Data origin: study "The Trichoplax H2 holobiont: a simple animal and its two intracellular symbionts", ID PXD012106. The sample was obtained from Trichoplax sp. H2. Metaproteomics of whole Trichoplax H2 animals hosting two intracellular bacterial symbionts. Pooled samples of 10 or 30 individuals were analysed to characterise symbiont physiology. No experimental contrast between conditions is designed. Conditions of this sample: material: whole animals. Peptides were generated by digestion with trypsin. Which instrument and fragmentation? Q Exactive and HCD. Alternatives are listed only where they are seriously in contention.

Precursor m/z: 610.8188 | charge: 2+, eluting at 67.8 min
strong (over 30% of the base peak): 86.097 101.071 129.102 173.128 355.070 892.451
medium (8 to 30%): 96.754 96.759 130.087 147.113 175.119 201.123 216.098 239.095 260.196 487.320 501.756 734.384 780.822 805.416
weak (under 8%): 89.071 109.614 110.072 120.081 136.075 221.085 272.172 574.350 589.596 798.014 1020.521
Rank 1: ISQSAC[Carbamidomethyl]SGAVIK 99%
Mods: carbamidomethylation on C6
Molecular formula: C50H89N15O18S
Monoisotopic mass: 1219.6231 Da
Bonds covered: 8 of 11
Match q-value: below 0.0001
Annotated peaks: L/I immonium (86.097), Q immonium (101.071), y1-H2O (129.102), y1-NH3 (130.087), y1 (147.113), a2 (173.128), b2 (201.123), internal-SQ (216.098), y2 (260.196), y5 (487.320), y10-H2O(2+) (501.756), y6 (574.350), y7 (734.384), y8 (805.416), y9 (892.451), y10 (1020.521)